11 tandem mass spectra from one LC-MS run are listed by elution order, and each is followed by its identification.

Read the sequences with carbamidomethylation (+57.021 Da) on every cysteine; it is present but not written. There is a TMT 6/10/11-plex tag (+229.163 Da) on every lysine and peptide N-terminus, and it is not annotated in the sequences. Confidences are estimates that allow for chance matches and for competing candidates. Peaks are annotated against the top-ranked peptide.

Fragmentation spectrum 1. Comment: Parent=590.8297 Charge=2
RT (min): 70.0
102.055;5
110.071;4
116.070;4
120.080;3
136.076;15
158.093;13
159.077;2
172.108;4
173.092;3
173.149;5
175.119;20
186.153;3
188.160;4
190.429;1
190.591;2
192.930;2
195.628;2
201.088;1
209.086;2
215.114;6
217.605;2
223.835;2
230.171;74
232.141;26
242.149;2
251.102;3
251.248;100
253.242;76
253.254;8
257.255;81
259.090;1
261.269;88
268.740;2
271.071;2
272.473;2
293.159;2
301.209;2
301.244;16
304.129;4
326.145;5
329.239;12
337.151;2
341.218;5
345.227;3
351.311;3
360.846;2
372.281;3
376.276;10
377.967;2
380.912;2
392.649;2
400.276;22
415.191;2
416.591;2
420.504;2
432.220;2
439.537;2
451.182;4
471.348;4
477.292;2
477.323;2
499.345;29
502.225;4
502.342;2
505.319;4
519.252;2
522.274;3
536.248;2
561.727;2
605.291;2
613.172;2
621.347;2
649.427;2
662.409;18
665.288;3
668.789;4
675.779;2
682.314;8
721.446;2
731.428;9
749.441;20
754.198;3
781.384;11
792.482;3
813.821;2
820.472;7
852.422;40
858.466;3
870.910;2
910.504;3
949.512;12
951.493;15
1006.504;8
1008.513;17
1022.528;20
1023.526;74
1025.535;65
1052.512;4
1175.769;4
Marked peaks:
175.119  y(1) +R
232.141  y(2) +G
432.220  y(4) +AE
519.252  y(5) +S
682.314  y(6) +Y
781.384  y(7) +V
852.422  y(8) +A
329.239  b(1) +V
400.276  b(2) +A
499.345  b(3) +V
662.409  b(4) +Y
749.441  b(5) +S
820.472  b(6) +A
949.512  b(7) +E
158.093  y(1)-NH3
215.114  y(2)-NH3
415.191  y(4)-NH3
502.225  y(5)-NH3
665.288  y(6)-NH3
731.428  b(5)-H2O
301.244  a(1)
372.281  a(2)
471.348  a(3)
721.446  a(5)
792.482  a(6)
451.182  int. YSAE
102.055  imm. E
136.076  imm. Y
230.171  whole tag
Assignment: VAVYSAEGR [near certain, 99%]
Calculated mass: 1179.6451 Da; From protein: Uncharacterized protein (MGAL_10B039392, A0A8B6ENM9); Precursor neutral mass: 1179.645 Da

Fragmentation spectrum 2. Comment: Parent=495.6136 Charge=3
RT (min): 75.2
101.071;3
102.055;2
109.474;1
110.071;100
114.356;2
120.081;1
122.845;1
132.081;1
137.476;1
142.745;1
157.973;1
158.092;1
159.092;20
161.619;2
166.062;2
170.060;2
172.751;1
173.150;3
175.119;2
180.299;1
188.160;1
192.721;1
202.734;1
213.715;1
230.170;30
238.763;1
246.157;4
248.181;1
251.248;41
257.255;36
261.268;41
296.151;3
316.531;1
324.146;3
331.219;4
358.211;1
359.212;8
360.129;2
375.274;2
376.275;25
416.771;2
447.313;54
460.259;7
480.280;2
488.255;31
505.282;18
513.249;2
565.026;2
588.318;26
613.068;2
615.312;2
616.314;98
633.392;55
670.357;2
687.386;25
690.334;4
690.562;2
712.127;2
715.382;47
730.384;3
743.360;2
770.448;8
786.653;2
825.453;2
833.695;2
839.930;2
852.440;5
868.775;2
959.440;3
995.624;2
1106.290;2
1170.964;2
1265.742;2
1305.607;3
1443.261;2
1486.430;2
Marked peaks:
376.275  y(1) +K
447.313  y(2) +A
633.392  y(3) +W
770.448  y(4) +H
359.212  b(1) +E
488.255  b(2) +E
616.314  b(3) +Q
715.382  b(4) +V
852.440  b(5) +H
331.219  a(1)
460.259  a(2)
588.318  a(3)
687.386  a(4)
296.151  int. HW-CO
324.146  int. HW
101.071  imm. Q
102.055  imm. E
110.071  imm. H
159.092  imm. W
230.170  whole tag
Assignment: EEQVHWAK [near certain, 99%]
Calculated mass: 1483.8189 Da; From protein: 14-3-3 protein epsilon (MGAL_10B073787, A0A8B6CCD5); Precursor neutral mass: 1483.819 Da

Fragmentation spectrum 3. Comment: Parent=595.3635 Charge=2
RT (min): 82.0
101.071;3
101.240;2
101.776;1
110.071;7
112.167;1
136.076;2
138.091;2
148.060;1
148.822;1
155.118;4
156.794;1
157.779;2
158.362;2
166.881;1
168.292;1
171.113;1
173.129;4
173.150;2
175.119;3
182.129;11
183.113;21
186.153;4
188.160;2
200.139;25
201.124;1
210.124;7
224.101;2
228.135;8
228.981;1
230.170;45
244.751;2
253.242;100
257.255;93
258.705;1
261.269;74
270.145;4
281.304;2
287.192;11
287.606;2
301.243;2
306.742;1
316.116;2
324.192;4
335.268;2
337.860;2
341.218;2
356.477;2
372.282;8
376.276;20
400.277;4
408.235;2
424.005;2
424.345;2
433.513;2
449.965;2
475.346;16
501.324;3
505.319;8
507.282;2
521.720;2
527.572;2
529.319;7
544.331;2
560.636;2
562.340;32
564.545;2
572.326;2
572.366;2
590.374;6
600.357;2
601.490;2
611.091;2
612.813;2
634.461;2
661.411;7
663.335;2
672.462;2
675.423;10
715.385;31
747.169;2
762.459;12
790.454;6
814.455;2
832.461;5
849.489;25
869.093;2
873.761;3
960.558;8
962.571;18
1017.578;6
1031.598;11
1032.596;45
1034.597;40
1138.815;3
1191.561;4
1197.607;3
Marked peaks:
376.276  y(1) +K
475.346  y(2) +V
590.374  y(3) +D
661.411  y(4) +A
790.454  y(5) +E
287.192  b(1) +G
400.277  b(2) +L
529.319  b(3) +E
600.357  b(4) +A
715.385  b(5) +D
814.455  b(6) +V
572.366  y(3)-H2O
372.282  a(2)
501.324  a(3)
230.170  whole tag
Assignment: GLEADVK [very likely, 90%]
Calculated mass: 1188.7120 Da; From protein: Uncharacterized protein (MGAL_10B060195, A0A8B6DSR7); Precursor neutral mass: 1188.712 Da

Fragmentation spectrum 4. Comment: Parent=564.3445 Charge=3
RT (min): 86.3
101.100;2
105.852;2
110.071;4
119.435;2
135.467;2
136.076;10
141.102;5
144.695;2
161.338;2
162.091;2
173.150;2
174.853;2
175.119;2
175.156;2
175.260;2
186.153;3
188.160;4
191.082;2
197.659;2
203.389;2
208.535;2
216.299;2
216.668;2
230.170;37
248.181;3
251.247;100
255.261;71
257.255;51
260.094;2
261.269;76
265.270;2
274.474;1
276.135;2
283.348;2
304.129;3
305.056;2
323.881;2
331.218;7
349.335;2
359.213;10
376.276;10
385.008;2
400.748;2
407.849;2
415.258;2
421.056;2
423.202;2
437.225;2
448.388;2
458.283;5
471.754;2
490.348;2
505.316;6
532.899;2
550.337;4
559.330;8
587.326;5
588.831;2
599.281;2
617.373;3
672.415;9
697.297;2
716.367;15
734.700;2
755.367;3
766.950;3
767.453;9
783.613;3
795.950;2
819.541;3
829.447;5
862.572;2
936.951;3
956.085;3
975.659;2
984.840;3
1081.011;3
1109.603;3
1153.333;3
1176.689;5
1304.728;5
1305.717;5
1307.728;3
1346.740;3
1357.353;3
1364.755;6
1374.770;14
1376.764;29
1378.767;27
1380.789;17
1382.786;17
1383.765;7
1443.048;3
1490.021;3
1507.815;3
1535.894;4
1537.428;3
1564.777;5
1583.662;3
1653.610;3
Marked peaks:
376.276  y(1) +K
505.316  y(2) +E
862.572  y(3) +K
975.659  y(4) +L
617.373  y(6) 2+ +EE
359.213  b(1) +E
458.283  b(2) +V
587.326  b(3) +E
716.367  b(4) +E
829.447  b(5) +L
331.218  a(1)
559.330  a(3)
230.170  whole tag
Assignment: EVEELKEK [very likely, 90%]
Calculated mass: 1690.0121 Da; Precursor neutral mass: 1690.012 Da

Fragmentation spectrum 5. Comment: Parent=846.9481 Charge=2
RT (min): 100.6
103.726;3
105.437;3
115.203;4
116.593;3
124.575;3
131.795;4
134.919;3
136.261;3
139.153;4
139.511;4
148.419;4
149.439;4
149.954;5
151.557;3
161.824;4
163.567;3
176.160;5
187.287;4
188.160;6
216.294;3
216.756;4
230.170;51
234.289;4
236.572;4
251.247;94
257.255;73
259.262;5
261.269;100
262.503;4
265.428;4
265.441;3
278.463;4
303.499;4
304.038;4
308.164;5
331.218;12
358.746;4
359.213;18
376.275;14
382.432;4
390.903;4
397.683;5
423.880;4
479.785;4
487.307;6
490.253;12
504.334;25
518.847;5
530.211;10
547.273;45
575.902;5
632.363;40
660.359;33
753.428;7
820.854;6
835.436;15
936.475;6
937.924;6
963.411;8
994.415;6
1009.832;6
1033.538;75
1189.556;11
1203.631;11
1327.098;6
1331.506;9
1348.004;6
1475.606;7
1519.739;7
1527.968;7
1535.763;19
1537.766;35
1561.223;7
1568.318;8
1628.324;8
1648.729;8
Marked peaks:
376.275  y(1) +K
504.334  y(2) +Q
835.436  y(5) +SED
936.475  y(6) +T
1033.538  y(7) +P
1203.631  y(9) +GL
359.213  b(1) +E
490.253  b(2) +M
547.273  b(3) +G
660.359  b(4) +L
1189.556  b(9)
487.307  y(2)-NH3
331.218  a(1)
632.363  a(4)
530.211  int. PTSED
230.170  whole tag
Assignment: EMGLPTSEDQK [near certain, 99%]
Calculated mass: 1691.8806 Da; From protein: Nuclear migration protein nudC (MGAL_10B074680, A0A8B6GXZ3); Precursor neutral mass: 1691.882 Da

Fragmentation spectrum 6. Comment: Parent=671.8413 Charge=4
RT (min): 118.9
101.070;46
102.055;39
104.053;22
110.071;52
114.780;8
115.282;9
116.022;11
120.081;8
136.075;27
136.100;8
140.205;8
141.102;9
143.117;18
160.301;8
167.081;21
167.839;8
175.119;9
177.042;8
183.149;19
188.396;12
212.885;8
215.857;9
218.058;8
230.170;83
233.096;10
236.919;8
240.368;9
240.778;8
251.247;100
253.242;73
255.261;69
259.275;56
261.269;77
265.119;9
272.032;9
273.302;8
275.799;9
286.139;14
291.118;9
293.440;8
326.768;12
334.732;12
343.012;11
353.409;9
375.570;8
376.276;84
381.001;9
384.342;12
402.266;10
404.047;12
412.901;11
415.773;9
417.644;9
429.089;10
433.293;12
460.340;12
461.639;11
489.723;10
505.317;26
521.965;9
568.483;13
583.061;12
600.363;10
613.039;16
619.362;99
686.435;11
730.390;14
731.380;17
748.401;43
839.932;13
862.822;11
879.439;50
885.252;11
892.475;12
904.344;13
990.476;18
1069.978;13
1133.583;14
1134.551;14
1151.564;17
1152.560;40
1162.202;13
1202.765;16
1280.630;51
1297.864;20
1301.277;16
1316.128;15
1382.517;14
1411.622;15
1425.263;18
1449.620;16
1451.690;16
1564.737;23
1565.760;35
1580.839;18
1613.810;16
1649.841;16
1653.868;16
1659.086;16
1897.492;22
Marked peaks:
376.276  y(1) +K
505.317  y(2) +E
619.362  y(3) +N
748.401  y(4) +E
879.439  y(5) +M
1151.564  b(7)
1564.737  b(11)
730.390  y(4)-H2O
731.380  y(4)-NH3
990.476  y(6)-NH3
1134.551  b(7)-NH3
286.139  int. VEG
101.070  imm. Q
102.055  imm. E
104.053  imm. M
136.075  imm. Y
230.170  whole tag
Assignment: VRYEMNEQVEGLQMENEK [very likely, 90%]
Calculated mass: 2683.3351 Da; From protein: Rootletin (MGAL_10B030738, A0A8B6DTX0); Precursor neutral mass: 2683.336 Da

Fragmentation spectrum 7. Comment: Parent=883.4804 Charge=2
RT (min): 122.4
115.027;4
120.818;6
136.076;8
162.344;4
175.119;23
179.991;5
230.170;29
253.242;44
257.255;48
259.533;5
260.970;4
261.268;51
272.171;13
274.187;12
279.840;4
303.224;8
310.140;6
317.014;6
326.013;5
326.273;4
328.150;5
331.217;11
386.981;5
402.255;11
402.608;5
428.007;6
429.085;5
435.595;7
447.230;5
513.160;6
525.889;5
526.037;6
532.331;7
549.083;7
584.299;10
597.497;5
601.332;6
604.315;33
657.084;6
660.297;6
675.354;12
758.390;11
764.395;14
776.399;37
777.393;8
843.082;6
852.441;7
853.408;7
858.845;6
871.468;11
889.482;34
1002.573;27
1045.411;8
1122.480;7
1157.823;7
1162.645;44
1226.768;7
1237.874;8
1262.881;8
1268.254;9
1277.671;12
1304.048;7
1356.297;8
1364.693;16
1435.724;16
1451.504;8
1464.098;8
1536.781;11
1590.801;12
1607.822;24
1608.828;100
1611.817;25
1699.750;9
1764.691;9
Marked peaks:
175.119  y(1) +R
274.187  y(2) +V
601.332  y(5) +PTE
764.395  y(6) +Y
1162.645  y(10)
1277.671  y(11) +D
1364.693  y(12) +S
331.217  b(1) +T
402.255  b(2) +A
604.315  b(4) +SD
675.354  b(5) +A
776.399  b(6) +T
889.482  b(7) +I
1002.573  b(8) +L
584.299  y(5)-NH3
758.390  b(6)-H2O
871.468  b(7)-H2O
303.224  a(1)
310.140  int. PTE-H2O
328.150  int. PTE
136.076  imm. Y
230.170  whole tag
Assignment: TASDATILYPTEVR [near certain, 99%]
Calculated mass: 1764.9461 Da; From protein: Contactin 1 (MGAL_10B010122, A0A8B6E9I2); Precursor neutral mass: 1764.946 Da

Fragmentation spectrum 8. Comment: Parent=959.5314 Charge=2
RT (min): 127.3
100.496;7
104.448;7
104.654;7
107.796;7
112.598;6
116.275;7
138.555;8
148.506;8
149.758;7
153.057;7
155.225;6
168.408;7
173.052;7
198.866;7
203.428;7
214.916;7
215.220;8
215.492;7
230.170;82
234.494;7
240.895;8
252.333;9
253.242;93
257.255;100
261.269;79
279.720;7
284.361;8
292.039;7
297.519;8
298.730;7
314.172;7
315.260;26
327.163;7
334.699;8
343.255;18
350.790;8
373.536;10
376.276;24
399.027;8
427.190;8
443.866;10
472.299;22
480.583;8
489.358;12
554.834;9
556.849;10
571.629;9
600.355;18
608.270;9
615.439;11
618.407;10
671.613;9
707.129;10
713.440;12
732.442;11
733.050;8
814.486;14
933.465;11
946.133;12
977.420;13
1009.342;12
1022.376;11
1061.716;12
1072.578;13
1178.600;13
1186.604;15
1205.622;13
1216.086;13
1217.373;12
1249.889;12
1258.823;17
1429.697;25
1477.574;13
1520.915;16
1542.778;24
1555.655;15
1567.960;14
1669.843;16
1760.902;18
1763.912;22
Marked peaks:
376.276  y(1) +K
489.358  y(2) +L
618.407  y(3) +E
732.442  y(4) +N
1205.622  y(8)
343.255  b(1) +I
472.299  b(2) +E
600.355  b(3) +Q
713.440  b(4) +L
814.486  b(5) +T
1072.578  b(7) +EE
1186.604  b(8) +N
1429.697  b(10) +NE
1542.778  b(11) +L
315.260  a(1)
230.170  whole tag
Assignment: IEQLTEENNELK [near certain, 99%]
Calculated mass: 1917.0461 Da; From protein: c-Myc-binding protein (MGAL_10B092677, A0A8B6GPL4); Precursor neutral mass: 1917.048 Da

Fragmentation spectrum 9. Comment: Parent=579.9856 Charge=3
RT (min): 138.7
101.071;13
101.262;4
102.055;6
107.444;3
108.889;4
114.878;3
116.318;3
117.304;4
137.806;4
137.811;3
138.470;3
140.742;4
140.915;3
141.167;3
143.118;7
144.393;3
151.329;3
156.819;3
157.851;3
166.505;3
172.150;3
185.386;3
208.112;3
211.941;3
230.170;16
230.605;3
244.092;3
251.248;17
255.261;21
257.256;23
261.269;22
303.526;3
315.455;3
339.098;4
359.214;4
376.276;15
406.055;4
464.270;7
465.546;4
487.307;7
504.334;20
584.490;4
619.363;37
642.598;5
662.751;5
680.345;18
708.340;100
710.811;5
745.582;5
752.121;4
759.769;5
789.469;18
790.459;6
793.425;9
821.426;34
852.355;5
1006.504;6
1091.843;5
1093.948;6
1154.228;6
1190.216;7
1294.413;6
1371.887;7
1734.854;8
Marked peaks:
376.276  y(1) +K
504.334  y(2) +Q
619.363  y(3) +D
789.469  y(5) +GL
464.270  b(2) +SF
708.340  b(4) +DE
821.426  b(5) +L
1006.504  b(7) +QG
487.307  y(2)-NH3
680.345  a(4)
793.425  a(5)
244.092  int. DQ
101.071  imm. Q
102.055  imm. E
230.170  whole tag
Assignment: SFDELQGLDQK [near certain, 99%]
Calculated mass: 1736.9351 Da; From protein: Collagen, type VI, alpha (MGAL_10B022863, A0A8B6H779); Precursor neutral mass: 1736.935 Da

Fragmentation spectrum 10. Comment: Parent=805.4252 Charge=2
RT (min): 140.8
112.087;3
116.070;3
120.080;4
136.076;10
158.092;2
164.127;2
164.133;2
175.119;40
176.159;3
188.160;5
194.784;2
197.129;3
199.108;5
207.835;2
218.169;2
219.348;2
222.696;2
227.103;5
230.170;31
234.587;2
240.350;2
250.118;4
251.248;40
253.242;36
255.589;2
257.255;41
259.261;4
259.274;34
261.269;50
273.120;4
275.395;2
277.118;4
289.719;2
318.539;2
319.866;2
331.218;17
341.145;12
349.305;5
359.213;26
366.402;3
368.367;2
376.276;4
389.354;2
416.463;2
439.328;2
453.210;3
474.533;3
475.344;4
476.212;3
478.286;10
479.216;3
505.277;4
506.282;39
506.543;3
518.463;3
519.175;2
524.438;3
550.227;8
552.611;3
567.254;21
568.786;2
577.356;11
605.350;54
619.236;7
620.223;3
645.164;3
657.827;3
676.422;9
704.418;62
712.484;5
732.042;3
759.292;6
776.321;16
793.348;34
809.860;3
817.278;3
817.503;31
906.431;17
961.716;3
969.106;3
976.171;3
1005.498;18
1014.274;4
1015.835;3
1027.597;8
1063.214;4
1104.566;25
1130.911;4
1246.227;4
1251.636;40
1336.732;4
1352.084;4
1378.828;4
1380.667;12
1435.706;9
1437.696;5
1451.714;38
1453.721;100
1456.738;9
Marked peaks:
175.119  y(1) +R
453.210  y(3) +YD
567.254  y(4) +N
793.348  y(6) +PE
906.431  y(7) +I
1005.498  y(8) +V
1104.566  y(9) +V
1251.636  y(10) +F
359.213  b(1) +E
506.282  b(2) +F
605.350  b(3) +V
704.418  b(4) +V
817.503  b(5) +I
158.092  y(1)-NH3
273.120  y(2)-NH3
550.227  y(4)-NH3
776.321  y(6)-NH3
331.218  a(1)
478.286  a(2)
577.356  a(3)
676.422  a(4)
199.108  int. PE-CO
227.103  int. PE
341.145  int. PEN
619.236  int. PENYD
112.087  imm. R-NH3
120.080  imm. F
136.076  imm. Y
230.170  whole tag
Assignment: EFVVIPENYDR [near certain, 99%]
Calculated mass: 1608.8351 Da; From protein: glucose-6-phosphate 1-epimerase (MGAL_10B009087, A0A8B6ES54); Precursor neutral mass: 1608.836 Da

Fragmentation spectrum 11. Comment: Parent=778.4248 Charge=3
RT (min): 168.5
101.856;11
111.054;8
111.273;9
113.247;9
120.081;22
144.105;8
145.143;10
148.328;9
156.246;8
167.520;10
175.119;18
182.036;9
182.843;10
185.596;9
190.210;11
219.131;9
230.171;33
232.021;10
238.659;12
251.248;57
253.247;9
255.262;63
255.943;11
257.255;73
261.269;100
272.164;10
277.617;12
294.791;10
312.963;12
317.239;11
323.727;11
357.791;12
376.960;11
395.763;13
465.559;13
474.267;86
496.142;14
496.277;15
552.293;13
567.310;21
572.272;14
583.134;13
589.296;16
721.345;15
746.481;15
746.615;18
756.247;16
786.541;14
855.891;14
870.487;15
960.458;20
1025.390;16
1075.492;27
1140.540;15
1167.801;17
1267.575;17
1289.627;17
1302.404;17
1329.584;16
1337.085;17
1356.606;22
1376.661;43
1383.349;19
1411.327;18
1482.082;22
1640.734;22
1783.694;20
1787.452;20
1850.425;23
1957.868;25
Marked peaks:
175.119  y(1) +R
474.267  y(4) +GLE
589.296  y(5) +D
960.458  y(8) +ELE
1075.492  y(9) +D
1289.627  y(11) +TL
1376.661  y(12) +S
572.272  y(5)-NH3
230.171  whole tag
Assignment: QKLESTLDELEDGLER [very likely, 90%]
Calculated mass: 2332.2528 Da; Precursor neutral mass: 2332.253 Da

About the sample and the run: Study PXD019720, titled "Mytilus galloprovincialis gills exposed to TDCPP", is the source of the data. Derived from Mytilus galloprovincialis. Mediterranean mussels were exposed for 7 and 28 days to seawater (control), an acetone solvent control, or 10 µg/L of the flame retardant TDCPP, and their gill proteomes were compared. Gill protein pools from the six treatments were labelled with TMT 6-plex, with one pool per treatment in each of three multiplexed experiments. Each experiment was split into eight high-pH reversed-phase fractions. Sample conditions: run type: fraction series; material: gills; mixed conditions: control, solvent control (acetone) and TDCPP 10 µg/L at 7 and 28 days; extract: high pH reversed-phase peptide fraction; fraction: fraction 3. Proteins were cut into peptides with trypsin. Measurements were performed with LTQ Orbitrap Elite as the instrument.